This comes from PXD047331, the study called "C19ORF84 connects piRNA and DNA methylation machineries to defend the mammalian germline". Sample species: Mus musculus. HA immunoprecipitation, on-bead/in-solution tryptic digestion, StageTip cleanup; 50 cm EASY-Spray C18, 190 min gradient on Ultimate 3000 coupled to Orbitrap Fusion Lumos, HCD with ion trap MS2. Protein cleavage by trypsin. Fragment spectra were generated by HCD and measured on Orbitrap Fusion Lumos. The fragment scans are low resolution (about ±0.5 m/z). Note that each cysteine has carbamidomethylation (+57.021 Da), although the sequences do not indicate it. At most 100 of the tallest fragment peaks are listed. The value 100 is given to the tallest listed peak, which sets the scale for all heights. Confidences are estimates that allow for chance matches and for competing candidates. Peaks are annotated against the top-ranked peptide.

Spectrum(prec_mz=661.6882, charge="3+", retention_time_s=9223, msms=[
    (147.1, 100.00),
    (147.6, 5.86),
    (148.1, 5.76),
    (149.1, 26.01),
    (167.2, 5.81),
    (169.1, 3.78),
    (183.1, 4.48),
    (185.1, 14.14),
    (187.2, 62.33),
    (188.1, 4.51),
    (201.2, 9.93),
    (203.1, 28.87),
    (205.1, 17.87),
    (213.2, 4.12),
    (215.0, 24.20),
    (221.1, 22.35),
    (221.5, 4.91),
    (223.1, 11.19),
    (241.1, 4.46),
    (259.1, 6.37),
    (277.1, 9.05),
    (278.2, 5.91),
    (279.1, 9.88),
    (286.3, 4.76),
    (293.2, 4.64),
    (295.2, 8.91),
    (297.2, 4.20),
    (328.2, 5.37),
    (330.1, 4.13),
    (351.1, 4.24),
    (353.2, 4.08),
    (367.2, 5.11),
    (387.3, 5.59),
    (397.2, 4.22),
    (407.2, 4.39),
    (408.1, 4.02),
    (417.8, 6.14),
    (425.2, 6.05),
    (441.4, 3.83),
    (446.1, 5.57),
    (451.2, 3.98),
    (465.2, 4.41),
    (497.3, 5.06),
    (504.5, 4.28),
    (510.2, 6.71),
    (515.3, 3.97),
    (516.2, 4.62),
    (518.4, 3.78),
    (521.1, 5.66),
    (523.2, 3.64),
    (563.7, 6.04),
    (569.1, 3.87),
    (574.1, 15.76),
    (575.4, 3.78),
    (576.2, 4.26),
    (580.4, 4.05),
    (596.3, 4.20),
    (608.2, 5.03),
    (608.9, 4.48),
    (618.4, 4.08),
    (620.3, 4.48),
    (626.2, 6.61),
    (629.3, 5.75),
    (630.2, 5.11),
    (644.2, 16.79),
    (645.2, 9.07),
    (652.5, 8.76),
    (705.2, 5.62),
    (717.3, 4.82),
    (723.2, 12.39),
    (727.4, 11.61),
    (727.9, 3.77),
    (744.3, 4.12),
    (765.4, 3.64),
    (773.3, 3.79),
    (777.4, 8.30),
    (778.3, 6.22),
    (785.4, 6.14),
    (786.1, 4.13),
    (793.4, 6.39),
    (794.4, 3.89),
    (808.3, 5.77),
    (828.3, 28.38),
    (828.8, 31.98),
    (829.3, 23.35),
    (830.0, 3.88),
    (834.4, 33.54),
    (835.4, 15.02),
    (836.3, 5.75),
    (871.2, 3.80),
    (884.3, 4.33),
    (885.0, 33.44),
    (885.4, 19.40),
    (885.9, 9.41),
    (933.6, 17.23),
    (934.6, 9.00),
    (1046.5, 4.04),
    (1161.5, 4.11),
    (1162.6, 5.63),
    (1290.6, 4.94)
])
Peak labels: 147.1 y1, 187.2 a2, 834.4 y8, 885.0 y16^2+, 828.8 y15^2+, 215.0 b2, 933.6 y9, 835.4 y8 isotope, 727.4 y13^2+, 652.5 b12^2+, 777.4 y7 or b14^2+, 328.2 b3, 1290.6 y12, 397.2 b4-H2O, 1161.5 y11, 1046.5 y10
Ranking:
- DVISDYEDLVGPLHGLLK (almost certain)
PTMs: none
Theoretical neutral mass: 1982.0361 Da
Matched intensity: 38%
Cleavages seen: 10 of 17
From protein: Protein NYNRIN (Nynrin, Q5DTZ0)
Observed mass: 1982.043 Da
Residues the ladder does not order: D1-V2, S4-D5, G11-P12, L13-L17